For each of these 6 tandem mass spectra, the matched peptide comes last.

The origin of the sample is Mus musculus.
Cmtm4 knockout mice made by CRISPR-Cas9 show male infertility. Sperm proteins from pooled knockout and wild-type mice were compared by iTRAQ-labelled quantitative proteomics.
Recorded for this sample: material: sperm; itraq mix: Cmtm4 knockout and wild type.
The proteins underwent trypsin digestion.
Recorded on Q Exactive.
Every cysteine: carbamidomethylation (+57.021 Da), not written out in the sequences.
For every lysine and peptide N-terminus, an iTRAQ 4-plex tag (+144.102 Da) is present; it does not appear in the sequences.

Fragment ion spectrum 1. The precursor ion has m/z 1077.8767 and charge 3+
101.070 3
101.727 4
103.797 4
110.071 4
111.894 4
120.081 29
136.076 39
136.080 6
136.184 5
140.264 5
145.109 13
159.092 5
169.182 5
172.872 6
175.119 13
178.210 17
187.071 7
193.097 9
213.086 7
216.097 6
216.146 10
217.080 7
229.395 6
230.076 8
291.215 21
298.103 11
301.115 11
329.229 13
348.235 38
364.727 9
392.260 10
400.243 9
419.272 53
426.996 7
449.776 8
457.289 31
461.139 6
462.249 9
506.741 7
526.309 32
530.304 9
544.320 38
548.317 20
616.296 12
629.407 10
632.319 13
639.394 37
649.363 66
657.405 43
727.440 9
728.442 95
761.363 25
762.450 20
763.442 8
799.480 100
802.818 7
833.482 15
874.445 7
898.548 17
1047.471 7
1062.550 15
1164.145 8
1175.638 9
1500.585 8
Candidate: ALQSLAAVFSSSGYQGETDLNDAITEAGK
Confidence in the match: 99%
Mods: only the fixed ones
Theoretical neutral mass: 3230.6187 Da
Measured neutral mass: 3230.608 Da
Assigned peaks:
101.070 3 Imm-Q
101.727 4 n/a
103.797 4 n/a
110.071 4 n/a
111.894 4 n/a
120.081 29 Imm-F
136.076 39 Imm-Y
136.080 6 n/a
136.184 5 n/a
140.264 5 n/a
145.109 13 cleaved tag
159.092 5 n/a
169.182 5 n/a
172.872 6 n/a
175.119 13 n/a
178.210 17 n/a
187.071 7 int GE
193.097 9 n/a
213.086 7 n/a
216.097 6 int QS
216.146 10 b1
217.080 7 int TD
229.395 6 n/a
230.076 8 int ND
291.215 21 y1
298.103 11 n/a
301.115 11 int NDA
329.229 13 b2
348.235 38 y2
364.727 9 n/a
392.260 10 n/a
400.243 9 n/a
419.272 53 y3
426.996 7 n/a
449.776 8 n/a
457.289 31 b3
461.139 6 n/a
462.249 9 n/a
506.741 7 n/a
526.309 32 b4-H2O
530.304 9 y4-H2O
544.320 38 b4
548.317 20 y4
616.296 12 n/a
629.407 10 a5
632.319 13 n/a
639.394 37 b5-H2O
649.363 66 y5
657.405 43 b5
727.440 9 n/a
728.442 95 b6
761.363 25 n/a
762.450 20 y6
763.442 8 n/a
799.480 100 b7
802.818 7 n/a
833.482 15 y7
874.445 7 n/a
898.548 17 b8
1047.471 7 n/a
1062.550 15 y9
1164.145 8 n/a
1175.638 9 y10
1500.585 8 n/a

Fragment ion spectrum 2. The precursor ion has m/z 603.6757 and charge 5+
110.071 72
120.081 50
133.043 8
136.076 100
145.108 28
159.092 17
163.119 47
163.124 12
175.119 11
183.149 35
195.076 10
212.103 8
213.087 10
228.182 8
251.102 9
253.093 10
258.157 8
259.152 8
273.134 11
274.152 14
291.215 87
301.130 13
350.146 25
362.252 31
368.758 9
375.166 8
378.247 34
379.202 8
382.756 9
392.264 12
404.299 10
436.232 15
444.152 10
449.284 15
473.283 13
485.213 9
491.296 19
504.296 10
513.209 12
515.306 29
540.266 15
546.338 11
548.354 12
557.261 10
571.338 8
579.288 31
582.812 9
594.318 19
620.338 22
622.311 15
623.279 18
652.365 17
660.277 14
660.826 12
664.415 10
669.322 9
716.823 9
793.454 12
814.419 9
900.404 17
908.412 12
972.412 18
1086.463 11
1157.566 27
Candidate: EM(+15.99)TTFSDYPIPDHYPNYMHHSK
Confidence in the match: 90%
Mods: oxidation on M2
Theoretical neutral mass: 3013.3618 Da
Measured neutral mass: 3013.342 Da
Assigned peaks:
110.071 72 Imm-H
120.081 50 Imm-F
133.043 8 n/a
136.076 100 Imm-Y
145.108 28 cleaved tag
159.092 17 n/a
163.119 47 n/a
163.124 12 n/a
175.119 11 n/a
183.149 35 n/a
195.076 10 n/a
212.103 8 int PN
213.087 10 int PD
228.182 8 n/a
251.102 9 n/a
253.093 10 int DH
258.157 8 y3++
259.152 8 n/a
273.134 11 int HY-CO
274.152 14 b1
291.215 87 y1
301.130 13 int HY
350.146 25 int PDH
362.252 31 n/a
368.758 9 n/a
375.166 8 int YPN
378.247 34 y2
379.202 8 n/a
382.756 9 n/a
392.264 12 n/a
404.299 10 n/a
436.232 15 n/a
444.152 10 n/a
449.284 15 n/a
473.283 13 n/a
485.213 9 n/a
491.296 19 n/a
504.296 10 n/a
513.209 12 int PDHY
515.306 29 y3
540.266 15 n/a
546.338 11 n/a
548.354 12 n/a
557.261 10 y12+++
571.338 8 n/a
579.288 31 y8++
582.812 9 n/a
594.318 19 n/a
620.338 22 n/a
622.311 15 n/a
623.279 18 b4
652.365 17 y4
660.277 14 n/a
660.826 12 n/a
664.415 10 n/a
669.322 9 n/a
716.823 9 n/a
793.454 12 n/a
814.419 9 n/a
900.404 17 n/a
908.412 12 b7-CH4SO
972.412 18 b7
1086.463 11 n/a
1157.566 27 y8

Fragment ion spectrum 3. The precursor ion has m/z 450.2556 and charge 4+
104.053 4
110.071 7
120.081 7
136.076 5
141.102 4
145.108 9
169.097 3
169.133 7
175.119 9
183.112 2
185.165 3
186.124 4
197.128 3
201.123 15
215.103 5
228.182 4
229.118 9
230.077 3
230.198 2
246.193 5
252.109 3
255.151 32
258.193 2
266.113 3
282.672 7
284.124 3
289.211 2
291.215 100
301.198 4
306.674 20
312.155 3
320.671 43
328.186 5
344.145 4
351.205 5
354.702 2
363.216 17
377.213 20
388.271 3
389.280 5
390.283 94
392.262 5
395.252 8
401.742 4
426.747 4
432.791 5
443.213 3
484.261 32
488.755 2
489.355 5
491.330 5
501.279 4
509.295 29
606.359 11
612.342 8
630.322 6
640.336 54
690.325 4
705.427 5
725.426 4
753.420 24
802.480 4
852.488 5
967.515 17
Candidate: LHNMIVDLDNVVK
Confidence in the match: 90%
Mods: only the fixed ones
Theoretical neutral mass: 1797.0062 Da
Measured neutral mass: 1796.993 Da
Assigned peaks:
104.053 4 Imm-M
110.071 7 Imm-H
120.081 7 n/a
136.076 5 n/a
141.102 4 n/a
145.108 9 cleaved tag
169.097 3 n/a
169.133 7 n/a
175.119 9 n/a
183.112 2 n/a
185.165 3 n/a
186.124 4 n/a
197.128 3 n/a
201.123 15 int DL-CO
215.103 5 int VD
228.182 4 n/a
229.118 9 int DL
230.077 3 int DN
230.198 2 a1
246.193 5 n/a
252.109 3 int HN
255.151 32 b3++
258.193 2 b1
266.113 3 n/a
282.672 7 n/a
284.124 3 n/a
289.211 2 n/a
291.215 100 y1
301.198 4 n/a
306.674 20 n/a
312.155 3 b4-NH3++
320.671 43 b4++
328.186 5 int IVD
344.145 4 int DLD
351.205 5 y5-NH3++
354.702 2 n/a
363.216 17 n/a
377.213 20 b5++
388.271 3 n/a
389.280 5 n/a
390.283 94 y2
392.262 5 n/a
395.252 8 b2
401.742 4 n/a
426.747 4 b6++
432.791 5 n/a
443.213 3 int VDLD
484.261 32 b7++
488.755 2 n/a
489.355 5 y3
491.330 5 n/a
501.279 4 n/a
509.295 29 b3
606.359 11 n/a
612.342 8 a4
630.322 6 n/a
640.336 54 b4
690.325 4 n/a
705.427 5 n/a
725.426 4 a5
753.420 24 b5
802.480 4 n/a
852.488 5 b6
967.515 17 b7

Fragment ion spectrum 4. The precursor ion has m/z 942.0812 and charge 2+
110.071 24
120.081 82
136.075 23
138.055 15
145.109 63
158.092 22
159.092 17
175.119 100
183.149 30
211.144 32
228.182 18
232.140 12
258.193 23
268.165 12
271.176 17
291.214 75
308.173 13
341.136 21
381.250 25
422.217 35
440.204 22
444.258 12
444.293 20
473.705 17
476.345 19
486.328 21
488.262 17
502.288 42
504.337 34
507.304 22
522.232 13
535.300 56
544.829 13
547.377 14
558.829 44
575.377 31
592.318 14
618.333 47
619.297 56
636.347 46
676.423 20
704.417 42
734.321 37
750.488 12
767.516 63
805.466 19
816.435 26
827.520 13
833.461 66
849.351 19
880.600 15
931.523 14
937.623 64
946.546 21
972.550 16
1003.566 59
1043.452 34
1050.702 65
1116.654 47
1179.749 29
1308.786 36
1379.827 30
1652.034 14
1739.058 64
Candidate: SKAEELGLPILGVLR
Confidence in the match: 99%
Mods: only the fixed ones
Theoretical neutral mass: 1882.1495 Da
Measured neutral mass: 1882.148 Da
Assigned peaks:
110.071 24 n/a
120.081 82 n/a
136.075 23 n/a
138.055 15 n/a
145.109 63 cleaved tag
158.092 22 y1-NH3
159.092 17 n/a
175.119 100 y1
183.149 30 int LP-CO
211.144 32 int LP
228.182 18 n/a
232.140 12 b1
258.193 23 n/a
268.165 12 int GLP
271.176 17 y2-NH3
291.214 75 n/a
308.173 13 n/a
341.136 21 n/a
381.250 25 int LGLP
422.217 35 n/a
440.204 22 n/a
444.258 12 n/a
444.293 20 y4
473.705 17 n/a
476.345 19 a2
486.328 21 b2-H2O
488.262 17 n/a
502.288 42 b7++
504.337 34 b2
507.304 22 n/a
522.232 13 n/a
535.300 56 n/a
544.829 13 n/a
547.377 14 a3
558.829 44 b8++
575.377 31 b3
592.318 14 n/a
618.333 47 n/a
619.297 56 n/a
636.347 46 n/a
676.423 20 a4
704.417 42 b4
734.321 37 n/a
750.488 12 y7-NH3
767.516 63 y7
805.466 19 a5
816.435 26 b5-NH3
827.520 13 n/a
833.461 66 b5
849.351 19 n/a
880.600 15 y8
931.523 14 n/a
937.623 64 y9
946.546 21 b6
972.550 16 n/a
1003.566 59 b7
1043.452 34 n/a
1050.702 65 y10
1116.654 47 b8
1179.749 29 y11
1308.786 36 y12
1379.827 30 y13
1652.034 14 y14
1739.058 64 n/a

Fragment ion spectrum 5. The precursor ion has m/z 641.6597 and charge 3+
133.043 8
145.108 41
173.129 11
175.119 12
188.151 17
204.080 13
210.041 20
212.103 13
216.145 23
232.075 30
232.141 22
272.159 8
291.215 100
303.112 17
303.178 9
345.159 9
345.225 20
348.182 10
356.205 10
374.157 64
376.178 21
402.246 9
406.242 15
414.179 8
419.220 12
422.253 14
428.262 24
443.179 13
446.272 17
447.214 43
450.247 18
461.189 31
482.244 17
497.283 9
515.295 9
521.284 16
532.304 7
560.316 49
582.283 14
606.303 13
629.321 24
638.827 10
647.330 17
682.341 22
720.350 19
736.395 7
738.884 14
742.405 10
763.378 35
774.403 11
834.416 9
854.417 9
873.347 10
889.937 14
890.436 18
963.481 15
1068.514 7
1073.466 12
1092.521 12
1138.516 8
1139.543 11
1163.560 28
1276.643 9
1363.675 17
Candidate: ACALSIAESCRPGDK
Confidence in the match: 99%
Mods: only the fixed ones
Theoretical neutral mass: 1921.9594 Da
Measured neutral mass: 1921.957 Da
Assigned peaks:
133.043 8 Imm-C(cam)
145.108 41 cleaved tag
173.129 11 n/a
175.119 12 n/a
188.151 17 a1
204.080 13 int CA-CO
210.041 20 n/a
212.103 13 n/a
216.145 23 b1
232.075 30 int CA
232.141 22 n/a
272.159 8 int ALS
291.215 100 y1
303.112 17 n/a
303.178 9 n/a
345.159 9 int CAL
345.225 20 n/a
348.182 10 a2
356.205 10 n/a
374.157 64 n/a
376.178 21 b2
402.246 9 n/a
406.242 15 y2
414.179 8 n/a
419.220 12 a3
422.253 14 n/a
428.262 24 n/a
443.179 13 n/a
446.272 17 n/a
447.214 43 b3
450.247 18 n/a
461.189 31 n/a
482.244 17 y7++
497.283 9 n/a
515.295 9 n/a
521.284 16 n/a
532.304 7 n/a
560.316 49 y4
582.283 14 y9++
606.303 13 n/a
629.321 24 b5-H2O
638.827 10 y10++
647.330 17 b5
682.341 22 n/a
720.350 19 n/a
736.395 7 n/a
738.884 14 y12++
742.405 10 b6-H2O
763.378 35 n/a
774.403 11 y13++
834.416 9 n/a
854.417 9 y14++
873.347 10 n/a
889.937 14 n/a
890.436 18 n/a
963.481 15 y7
1068.514 7 n/a
1073.466 12 n/a
1092.521 12 y8
1138.516 8 n/a
1139.543 11 n/a
1163.560 28 y9
1276.643 9 y10
1363.675 17 n/a

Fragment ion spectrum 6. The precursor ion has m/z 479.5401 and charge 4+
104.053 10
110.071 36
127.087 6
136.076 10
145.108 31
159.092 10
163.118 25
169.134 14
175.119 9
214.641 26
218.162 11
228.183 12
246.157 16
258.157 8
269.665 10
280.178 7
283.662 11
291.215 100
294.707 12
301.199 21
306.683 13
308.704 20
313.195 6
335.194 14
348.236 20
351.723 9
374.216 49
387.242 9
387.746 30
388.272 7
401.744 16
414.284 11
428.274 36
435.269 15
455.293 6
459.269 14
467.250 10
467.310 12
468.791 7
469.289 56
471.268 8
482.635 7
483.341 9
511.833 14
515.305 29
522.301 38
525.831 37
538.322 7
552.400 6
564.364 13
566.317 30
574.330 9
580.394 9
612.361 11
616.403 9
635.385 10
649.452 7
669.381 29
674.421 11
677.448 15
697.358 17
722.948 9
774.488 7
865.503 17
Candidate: TQPPPKLPVGPSHK
Confidence in the match: 99%
Mods: only the fixed ones
Theoretical neutral mass: 1914.1416 Da
Measured neutral mass: 1914.131 Da
Assigned peaks:
104.053 10 n/a
110.071 36 Imm-H
127.087 6 n/a
136.076 10 n/a
145.108 31 cleaved tag
159.092 10 n/a
163.118 25 n/a
169.134 14 n/a
175.119 9 n/a
214.641 26 y2++
218.162 11 a1
228.183 12 n/a
246.157 16 b1
258.157 8 y3++
269.665 10 n/a
280.178 7 n/a
283.662 11 n/a
291.215 100 y1
294.707 12 n/a
301.199 21 n/a
306.683 13 y4++
308.704 20 n/a
313.195 6 n/a
335.194 14 y5++
348.236 20 n/a
351.723 9 n/a
374.216 49 b2
387.242 9 n/a
387.746 30 n/a
388.272 7 n/a
401.744 16 n/a
414.284 11 n/a
428.274 36 y2
435.269 15 n/a
455.293 6 n/a
459.269 14 n/a
467.250 10 n/a
467.310 12 int PPK
468.791 7 n/a
469.289 56 b6++
471.268 8 b3
482.635 7 n/a
483.341 9 int PKL
511.833 14 n/a
515.305 29 y3
522.301 38 n/a
525.831 37 b7++
538.322 7 n/a
552.400 6 n/a
564.364 13 int PPPK
566.317 30 n/a
574.330 9 n/a
580.394 9 int PPKL
612.361 11 y4
616.403 9 n/a
635.385 10 n/a
649.452 7 n/a
669.381 29 y5
674.421 11 y10++
677.448 15 int PPPKL
697.358 17 n/a
722.948 9 y11++
774.488 7 n/a
865.503 17 y7